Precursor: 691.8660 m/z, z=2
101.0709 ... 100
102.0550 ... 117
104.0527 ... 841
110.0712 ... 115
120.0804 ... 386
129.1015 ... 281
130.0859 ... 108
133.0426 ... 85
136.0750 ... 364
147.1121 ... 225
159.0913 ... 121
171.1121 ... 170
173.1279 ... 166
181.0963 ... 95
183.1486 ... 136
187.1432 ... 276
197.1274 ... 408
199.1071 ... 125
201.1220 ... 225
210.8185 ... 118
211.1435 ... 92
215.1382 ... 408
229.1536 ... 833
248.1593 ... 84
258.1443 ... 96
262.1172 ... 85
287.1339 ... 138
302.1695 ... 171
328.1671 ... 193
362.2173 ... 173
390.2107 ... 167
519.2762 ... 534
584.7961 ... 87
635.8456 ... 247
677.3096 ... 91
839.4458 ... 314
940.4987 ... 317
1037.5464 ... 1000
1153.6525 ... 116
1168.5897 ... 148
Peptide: LTMPTFTTELTK
How sure: 0.99
PTMs: none | Monoisotopic mass: 1381.7163 Da | Precursor error: +0.8 ppm | Matched intensity: 64% | Backbone bonds with an ion: 6 of 11 | Precursor neutral mass: 1381.717 Da | Order taken from the database: L1-T2, F6-L10
Assigned peaks: {"Imm-E": 102.0550, "Imm-M": 104.0527, "Imm-F": 120.0804, "y1-H2O": 129.1015, "y1-NH3": 130.0859, "y1": 147.1121, "int PT-CO": 171.1121, "int PT-H2O": 181.0963, "a2": 187.1432, "b2-H2O": 197.1274, "int PT": 199.1071, "b2": 215.1382, "y2": 248.1593, "b3-H2O": 328.1671, "y9²⁺": 519.2762, "y10²⁺": 584.7961, "int PTFTTE": 677.3096, "y7": 839.4458, "y8": 940.4987, "y9": 1037.5464, "y10": 1168.5897}

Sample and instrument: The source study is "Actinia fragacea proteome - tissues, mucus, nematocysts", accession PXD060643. Biological source: Actinia fragacea. The sample: extract: SDT buffer protein extract, trypsin digest. Proteins were digested with trypsin. Instrument = Q Exactive HF.